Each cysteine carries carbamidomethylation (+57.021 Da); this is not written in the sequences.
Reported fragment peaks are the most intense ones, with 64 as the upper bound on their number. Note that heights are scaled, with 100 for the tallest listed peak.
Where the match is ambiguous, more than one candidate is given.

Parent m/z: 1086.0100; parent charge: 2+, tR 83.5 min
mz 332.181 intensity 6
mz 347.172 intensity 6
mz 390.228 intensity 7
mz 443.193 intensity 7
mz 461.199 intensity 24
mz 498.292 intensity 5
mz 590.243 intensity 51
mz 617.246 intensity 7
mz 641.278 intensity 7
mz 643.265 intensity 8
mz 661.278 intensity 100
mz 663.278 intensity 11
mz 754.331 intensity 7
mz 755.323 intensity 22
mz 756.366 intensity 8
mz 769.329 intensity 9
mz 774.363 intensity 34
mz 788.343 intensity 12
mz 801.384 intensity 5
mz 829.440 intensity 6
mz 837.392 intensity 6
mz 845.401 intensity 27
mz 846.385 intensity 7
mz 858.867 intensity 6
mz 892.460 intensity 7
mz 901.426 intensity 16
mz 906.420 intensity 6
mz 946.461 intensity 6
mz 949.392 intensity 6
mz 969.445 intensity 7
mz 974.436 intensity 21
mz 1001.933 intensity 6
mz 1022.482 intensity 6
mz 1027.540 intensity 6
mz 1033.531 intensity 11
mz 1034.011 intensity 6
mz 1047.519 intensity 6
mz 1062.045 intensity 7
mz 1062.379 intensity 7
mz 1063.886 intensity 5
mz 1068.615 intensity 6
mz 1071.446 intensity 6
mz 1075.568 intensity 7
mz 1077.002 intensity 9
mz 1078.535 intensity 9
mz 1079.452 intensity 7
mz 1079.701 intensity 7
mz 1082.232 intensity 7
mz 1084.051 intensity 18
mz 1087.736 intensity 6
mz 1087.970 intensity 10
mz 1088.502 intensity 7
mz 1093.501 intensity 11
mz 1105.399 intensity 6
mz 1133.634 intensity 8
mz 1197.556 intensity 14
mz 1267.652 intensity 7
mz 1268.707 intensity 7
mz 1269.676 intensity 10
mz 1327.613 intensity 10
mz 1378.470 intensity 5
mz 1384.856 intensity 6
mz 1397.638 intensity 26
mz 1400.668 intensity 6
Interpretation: [+26.0157]-TAFDEAIAELDTLNEDSYK
Confidence in the match: 90%
Modifications: an acetaldehyde adduct on the N-terminus; Theoretical neutral mass: 2169.9954 Da; Precursor error: +4.6 ppm; Share of listed intensity explained: 49%; Bond coverage: 10 of 18; Order not fixed by the main ion series: A2-D4, L10-D11, T12-L13, E15-K19
Fragment annotation:
443.193 b4-H2O
461.199 b4
590.243 b5
641.278 y5
643.265 b6-H2O
661.278 b6
755.323 y6
774.363 b7
845.401 b8
969.445 y8
974.436 b9
1022.482 y18++
1077.002 prec-H2O++
1197.556 y10
1397.638 y12

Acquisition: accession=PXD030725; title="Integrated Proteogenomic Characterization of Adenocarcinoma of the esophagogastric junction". The biological source of the sample is Homo sapiens. Sample conditions: material: esophagogastric junction tissue. Proteins were proteolysed with trypsin. Which instrument? autoflex.